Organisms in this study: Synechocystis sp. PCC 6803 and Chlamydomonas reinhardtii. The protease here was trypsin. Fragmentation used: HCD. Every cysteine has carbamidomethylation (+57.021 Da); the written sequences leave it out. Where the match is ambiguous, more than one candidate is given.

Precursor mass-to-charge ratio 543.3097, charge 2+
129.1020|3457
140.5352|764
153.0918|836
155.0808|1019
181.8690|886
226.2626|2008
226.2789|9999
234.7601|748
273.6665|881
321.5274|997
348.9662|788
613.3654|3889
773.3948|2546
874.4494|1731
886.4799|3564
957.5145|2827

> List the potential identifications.
KALCPIVER 99%

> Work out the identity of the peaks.
613.3654	y5
773.3948	y6
886.4799	y7
957.5145	y8

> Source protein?
Small ribosomal subunit protein uS7 domain-containing protein (CHLRE_06g290950v5, A0A2K3DQA6, Chlamydomonas reinhardtii), residues 52 to 60.

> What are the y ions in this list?
y5, y6, y7 and y8.

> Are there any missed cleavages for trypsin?
It contains 1, located after K1.